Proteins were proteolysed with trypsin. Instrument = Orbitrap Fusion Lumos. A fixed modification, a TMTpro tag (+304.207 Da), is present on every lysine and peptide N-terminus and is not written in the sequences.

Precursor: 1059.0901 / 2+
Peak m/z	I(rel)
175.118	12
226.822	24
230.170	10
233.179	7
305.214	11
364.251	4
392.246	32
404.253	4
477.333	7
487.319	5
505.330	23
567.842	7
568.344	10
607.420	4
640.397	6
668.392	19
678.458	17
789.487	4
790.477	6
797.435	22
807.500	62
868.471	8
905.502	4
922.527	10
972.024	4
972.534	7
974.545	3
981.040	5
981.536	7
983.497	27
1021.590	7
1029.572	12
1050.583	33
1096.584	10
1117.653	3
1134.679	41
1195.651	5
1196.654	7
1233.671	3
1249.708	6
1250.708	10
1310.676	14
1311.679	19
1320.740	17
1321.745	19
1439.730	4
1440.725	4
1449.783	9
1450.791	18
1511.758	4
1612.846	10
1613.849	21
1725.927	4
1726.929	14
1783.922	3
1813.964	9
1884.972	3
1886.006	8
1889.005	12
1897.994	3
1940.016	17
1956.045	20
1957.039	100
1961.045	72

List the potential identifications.
SLYEADLVDEAKR
Match probability: 0.99

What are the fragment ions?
{"y1": 175.12, "y2": 607.42, "y3": 678.46, "y4": 807.50, "y5": 922.53, "y6": 1021.59, "y7": 1134.68, "y7++": 567.84, "y8": 1249.71, "y9": 1320.74, "y10": 1449.78, "y11": 1612.85, "y12": 1725.93, "b1": 392.25, "b2": 505.33, "b3": 668.39, "b4": 797.44, "b5": 868.47, "b6": 983.50, "b7": 1096.58, "b8": 1195.65, "b9": 1310.68, "b10": 1439.73, "b12++": 972.02, "y4-H2O": 789.49, "y4-NH3": 790.48, "y5-NH3": 905.50, "y7-NH3": 1117.65, "b2-H2O": 487.32, "a1": 364.25, "a2": 477.33, "a3": 640.40, "p-NH3++": 1050.58, "intact tag": 305.21, "y7++ iso1": 568.34, "b12++ iso1": 972.53, "b9 iso1": 1311.68, "y9 iso1": 1321.75, "b10 iso1": 1440.73}

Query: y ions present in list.
y1, y2, y3, y4, y5, y6, y7, y8, y9, y10, y11 and y12.

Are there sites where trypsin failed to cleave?
n = 1; after K12.